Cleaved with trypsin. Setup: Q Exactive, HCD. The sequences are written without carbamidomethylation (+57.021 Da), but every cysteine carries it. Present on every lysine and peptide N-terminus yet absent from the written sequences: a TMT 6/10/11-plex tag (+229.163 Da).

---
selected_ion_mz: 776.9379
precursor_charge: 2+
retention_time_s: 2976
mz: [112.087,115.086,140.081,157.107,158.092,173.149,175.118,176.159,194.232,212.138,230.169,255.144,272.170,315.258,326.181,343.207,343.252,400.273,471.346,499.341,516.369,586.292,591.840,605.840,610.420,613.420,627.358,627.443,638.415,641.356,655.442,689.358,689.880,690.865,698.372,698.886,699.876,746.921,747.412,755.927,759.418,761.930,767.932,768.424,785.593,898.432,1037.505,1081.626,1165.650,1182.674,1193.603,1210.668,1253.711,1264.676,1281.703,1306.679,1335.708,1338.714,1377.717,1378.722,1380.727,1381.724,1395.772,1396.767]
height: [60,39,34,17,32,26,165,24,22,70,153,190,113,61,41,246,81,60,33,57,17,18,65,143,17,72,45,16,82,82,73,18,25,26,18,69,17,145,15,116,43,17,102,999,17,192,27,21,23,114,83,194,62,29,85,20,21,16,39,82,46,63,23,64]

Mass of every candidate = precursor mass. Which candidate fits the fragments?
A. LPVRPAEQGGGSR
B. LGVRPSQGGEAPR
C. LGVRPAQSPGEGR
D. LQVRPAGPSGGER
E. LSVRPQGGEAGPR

LGVRPSQGGEAPR, candidate B.

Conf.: confident
Peak identities: 112.09 -> imm(R-NH3), 157.11 -> y1-H2O, 158.09 -> y1-NH3, 175.12 -> y1, 230.17 -> cleaved tag, 255.14 -> y2-NH3, 272.17 -> y2, 315.26 -> a1, 326.18 -> y3-NH3, 343.21 -> y3, 343.25 -> b1, 400.27 -> b2, 471.35 -> a3, 499.34 -> b3, 586.29 -> y6, 605.84 -> b10^2, 627.44 -> a4, 638.42 -> b4-NH3, 641.36 -> b11^2, 655.44 -> b4, 689.88 -> b12^2, 767.93 -> parent-H2O^2, 768.42 -> parent-NH3^2, 898.43 -> y9, 1037.51 -> y10-NH3, 1081.63 -> b9, 1182.67 -> a10, 1193.60 -> y12-NH3, 1210.67 -> b10, 1253.71 -> a11, 1264.68 -> b11-NH3, 1281.70 -> b11